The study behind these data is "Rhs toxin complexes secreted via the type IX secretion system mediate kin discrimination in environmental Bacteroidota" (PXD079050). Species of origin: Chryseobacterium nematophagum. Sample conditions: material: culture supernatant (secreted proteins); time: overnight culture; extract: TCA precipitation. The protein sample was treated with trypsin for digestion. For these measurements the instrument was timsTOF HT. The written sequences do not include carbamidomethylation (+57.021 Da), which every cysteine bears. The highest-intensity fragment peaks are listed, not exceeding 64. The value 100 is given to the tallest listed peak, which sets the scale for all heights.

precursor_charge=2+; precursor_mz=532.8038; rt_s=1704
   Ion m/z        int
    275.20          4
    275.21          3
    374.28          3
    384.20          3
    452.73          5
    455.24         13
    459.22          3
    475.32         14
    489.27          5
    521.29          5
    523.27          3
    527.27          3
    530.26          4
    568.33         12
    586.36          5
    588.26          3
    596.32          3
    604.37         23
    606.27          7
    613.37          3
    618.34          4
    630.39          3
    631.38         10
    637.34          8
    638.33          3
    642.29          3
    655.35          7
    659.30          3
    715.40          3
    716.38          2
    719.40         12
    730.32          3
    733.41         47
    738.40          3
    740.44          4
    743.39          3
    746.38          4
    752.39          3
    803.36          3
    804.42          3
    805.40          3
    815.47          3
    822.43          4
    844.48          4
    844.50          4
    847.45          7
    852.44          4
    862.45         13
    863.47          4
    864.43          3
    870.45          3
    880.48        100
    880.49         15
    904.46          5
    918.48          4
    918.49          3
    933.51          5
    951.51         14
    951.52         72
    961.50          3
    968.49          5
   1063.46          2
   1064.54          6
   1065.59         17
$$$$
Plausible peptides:
  IAFEESLKK (0.99)
Chemical formula: C49H81N11O15; Cleavages seen: 7 of 8
Peak annotations: y7 = 880.48, y6 = 733.41, y5 = 604.37, y8 = 951.51, y4 = 475.32, y5-H2O = 586.36, y8-H2O = 933.51, y2 = 275.20, b8 = 918.49, b6-H2O = 659.30, y6-H2O = 715.40, y6-NH3 = 716.38